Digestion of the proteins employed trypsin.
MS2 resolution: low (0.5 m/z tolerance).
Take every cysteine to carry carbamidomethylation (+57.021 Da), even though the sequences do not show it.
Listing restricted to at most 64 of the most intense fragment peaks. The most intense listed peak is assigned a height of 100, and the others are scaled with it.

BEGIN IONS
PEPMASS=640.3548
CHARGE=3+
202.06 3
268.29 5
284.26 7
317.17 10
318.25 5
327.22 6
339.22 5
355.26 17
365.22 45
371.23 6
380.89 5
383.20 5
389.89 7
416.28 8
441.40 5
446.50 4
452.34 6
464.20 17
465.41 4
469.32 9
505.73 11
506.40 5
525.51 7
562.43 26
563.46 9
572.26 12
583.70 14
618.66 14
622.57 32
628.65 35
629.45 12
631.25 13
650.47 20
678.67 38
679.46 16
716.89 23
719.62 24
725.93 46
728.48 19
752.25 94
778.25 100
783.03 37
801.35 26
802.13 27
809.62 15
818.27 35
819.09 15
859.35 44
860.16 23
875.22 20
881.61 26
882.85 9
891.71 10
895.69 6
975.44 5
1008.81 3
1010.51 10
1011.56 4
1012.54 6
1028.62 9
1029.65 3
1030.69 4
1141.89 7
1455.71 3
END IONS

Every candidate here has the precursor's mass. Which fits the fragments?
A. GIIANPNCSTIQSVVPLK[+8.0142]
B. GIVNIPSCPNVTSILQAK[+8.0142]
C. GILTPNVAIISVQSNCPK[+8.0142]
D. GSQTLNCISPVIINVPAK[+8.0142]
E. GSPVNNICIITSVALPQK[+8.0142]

Selected: A, GIIANPNCSTIQSVVPLK[+8.0142].

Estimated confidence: high, 99%
Fragment annotation: 268.29 y2, 365.22 y3, 650.47 y6, 389.89 y7++, 891.71 y8, 725.93 y13++, 783.03 y14++, 818.27 y15++, 875.22 y16++, 284.26 b3, 355.26 b4, 469.32 b5, 1028.62 b10, 678.67 b13++, 1455.71 b14, 728.48 b14++, 716.89 y13-H2O++, 809.62 y15-H2O++, 452.34 b5-NH3, 1010.51 b10-H2O, 505.73 b10-H2O++, 562.43 b11-H2O++, 719.62 b14-H2O++, 327.22 a4, 464.20 y4 or b9++, 778.25 b15++ or y7, 1011.56 b10-H2O isotope, 1029.65 b10 isotope